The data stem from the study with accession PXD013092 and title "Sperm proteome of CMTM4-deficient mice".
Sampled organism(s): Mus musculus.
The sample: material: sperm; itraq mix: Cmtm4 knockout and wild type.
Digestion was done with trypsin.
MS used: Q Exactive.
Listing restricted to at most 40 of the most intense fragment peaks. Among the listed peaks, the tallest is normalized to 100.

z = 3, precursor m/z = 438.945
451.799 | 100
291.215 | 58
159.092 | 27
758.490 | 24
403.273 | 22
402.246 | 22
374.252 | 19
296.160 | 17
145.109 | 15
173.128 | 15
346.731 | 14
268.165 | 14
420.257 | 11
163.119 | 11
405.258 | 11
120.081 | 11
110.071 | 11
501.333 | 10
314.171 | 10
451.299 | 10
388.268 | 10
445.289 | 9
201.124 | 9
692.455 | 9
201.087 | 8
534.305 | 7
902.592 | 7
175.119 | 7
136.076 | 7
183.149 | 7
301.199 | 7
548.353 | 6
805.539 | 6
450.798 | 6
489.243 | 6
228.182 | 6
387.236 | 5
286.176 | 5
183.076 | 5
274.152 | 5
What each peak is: cleaved tag 145.109 | int SL-CO 173.128 | b2-H2O 183.076 | b2 201.087 | int SL 201.124 | a3 286.176 | y1 291.215 | b3-H2O 296.160 | b3 314.171 | y3++ 346.731 | y2-H2O 402.246 | y4++ 403.273 | y2 420.257 | y5++ 451.799 | y6++ 501.333 | y3 692.455 | y4 805.539 | y5 902.592
Candidates:
#1 [Acetyl]-ASLVPLK[iTRAQ4plex]EK[iTRAQ4plex]	0.99
Chemical formula: C55[13C]6H107N13[15N]2O16 | Precursor neutral mass: 1313.813 Da